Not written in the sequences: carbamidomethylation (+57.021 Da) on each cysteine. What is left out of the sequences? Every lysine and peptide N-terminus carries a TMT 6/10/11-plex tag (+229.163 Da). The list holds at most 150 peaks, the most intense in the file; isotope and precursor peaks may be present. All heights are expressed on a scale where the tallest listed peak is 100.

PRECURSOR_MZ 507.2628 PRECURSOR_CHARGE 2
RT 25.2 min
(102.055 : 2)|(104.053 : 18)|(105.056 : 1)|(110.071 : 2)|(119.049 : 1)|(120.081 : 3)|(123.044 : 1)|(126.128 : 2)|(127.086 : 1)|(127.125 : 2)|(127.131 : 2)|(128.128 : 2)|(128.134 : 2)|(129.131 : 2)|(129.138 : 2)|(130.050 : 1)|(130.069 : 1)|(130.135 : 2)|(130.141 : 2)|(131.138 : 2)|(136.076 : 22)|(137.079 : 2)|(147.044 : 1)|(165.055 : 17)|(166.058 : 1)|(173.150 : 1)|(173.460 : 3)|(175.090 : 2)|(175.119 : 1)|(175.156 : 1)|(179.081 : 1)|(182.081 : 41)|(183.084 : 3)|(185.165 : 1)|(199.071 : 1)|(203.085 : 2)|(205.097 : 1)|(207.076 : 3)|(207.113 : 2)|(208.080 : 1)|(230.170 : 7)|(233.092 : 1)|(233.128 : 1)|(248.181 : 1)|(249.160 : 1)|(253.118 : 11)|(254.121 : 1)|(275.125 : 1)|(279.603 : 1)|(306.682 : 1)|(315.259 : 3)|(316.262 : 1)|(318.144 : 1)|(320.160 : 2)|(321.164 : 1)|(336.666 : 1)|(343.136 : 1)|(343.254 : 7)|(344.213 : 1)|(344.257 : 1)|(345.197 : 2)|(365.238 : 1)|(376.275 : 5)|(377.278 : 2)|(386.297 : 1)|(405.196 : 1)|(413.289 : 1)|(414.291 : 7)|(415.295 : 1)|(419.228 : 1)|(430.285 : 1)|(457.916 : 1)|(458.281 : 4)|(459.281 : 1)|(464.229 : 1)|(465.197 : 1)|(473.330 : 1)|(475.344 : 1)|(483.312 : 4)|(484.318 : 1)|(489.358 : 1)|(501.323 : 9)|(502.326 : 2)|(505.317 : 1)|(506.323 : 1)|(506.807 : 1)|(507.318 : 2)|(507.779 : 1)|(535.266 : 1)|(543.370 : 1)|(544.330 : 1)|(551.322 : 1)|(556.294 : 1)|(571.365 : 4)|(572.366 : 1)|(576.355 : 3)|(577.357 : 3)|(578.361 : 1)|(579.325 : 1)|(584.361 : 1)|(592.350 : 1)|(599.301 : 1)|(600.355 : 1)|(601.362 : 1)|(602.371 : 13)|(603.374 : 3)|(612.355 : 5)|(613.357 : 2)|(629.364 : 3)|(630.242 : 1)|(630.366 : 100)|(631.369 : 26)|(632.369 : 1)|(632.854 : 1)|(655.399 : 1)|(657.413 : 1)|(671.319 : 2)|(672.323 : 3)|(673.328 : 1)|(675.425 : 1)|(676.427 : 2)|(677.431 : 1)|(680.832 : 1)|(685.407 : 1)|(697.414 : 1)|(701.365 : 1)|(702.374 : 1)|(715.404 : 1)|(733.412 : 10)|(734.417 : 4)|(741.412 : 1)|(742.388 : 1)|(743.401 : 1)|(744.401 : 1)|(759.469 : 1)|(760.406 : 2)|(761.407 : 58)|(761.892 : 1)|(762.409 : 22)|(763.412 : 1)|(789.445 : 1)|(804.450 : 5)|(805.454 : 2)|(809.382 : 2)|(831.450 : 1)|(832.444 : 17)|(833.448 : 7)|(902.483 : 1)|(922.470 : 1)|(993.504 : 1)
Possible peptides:
1) IASEMAY, 99%
Calculated monoisotopic mass: 1012.5102 Da
Measured neutral mass: 1012.511 Da
Termini: one end was not made by the enzyme
Order taken from the database: none
Fragment matches: 182.081 -> y1; 253.118 -> y2; 343.254 -> b1; 414.291 -> b2; 501.323 -> b3; 630.366 -> b4; 761.407 -> b5; 832.444 -> b6; 483.312 -> b3-18; 612.355 -> b4-18; 743.401 -> b5-18; 315.259 -> a1; 386.297 -> a2; 473.330 -> a3; 602.371 -> a4; 733.412 -> a5; 804.450 -> a6; 175.090 -> internal MA-28; 203.085 -> internal MA; 102.055 -> imm. E; 104.053 -> imm. M; 136.076 -> imm. Y; 230.170 -> tag ion; 126.128 -> reporter ion; 127.125 -> reporter ion; 127.131 -> reporter ion; 128.128 -> reporter ion; 128.134 -> reporter ion; 129.131 -> reporter ion; 129.138 -> reporter ion; 130.135 -> reporter ion; 130.141 -> reporter ion; 131.138 -> reporter ion; 105.056 -> imm. M+i; 137.079 -> imm. Y+i; 183.084 -> y1+i; 254.121 -> y2+i; 316.262 -> a1+i; 344.257 -> b1+i; 415.295 -> b2+i; 484.318 -> b3-18+i; 502.326 -> b3+i; 603.374 -> a4+i; 613.357 -> b4-18+i; 631.369 -> b4+i; 632.369 -> b4+2i; 734.417 -> a5+i; 744.401 -> b5-18+i; 762.409 -> b5+i; 763.412 -> b5+2i; 805.454 -> a6+i; 833.448 -> b6+i

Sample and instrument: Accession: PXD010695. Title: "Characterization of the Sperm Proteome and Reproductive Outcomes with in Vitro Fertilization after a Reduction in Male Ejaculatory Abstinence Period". organism=Homo sapiens. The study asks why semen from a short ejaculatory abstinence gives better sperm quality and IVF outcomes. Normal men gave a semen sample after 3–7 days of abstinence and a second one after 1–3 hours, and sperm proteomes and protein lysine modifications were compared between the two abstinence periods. Recorded for this sample: material: sperm from semen; clinical group: normal. Enzyme used for proteolysis: trypsin. Setup: Orbitrap Fusion, HCD.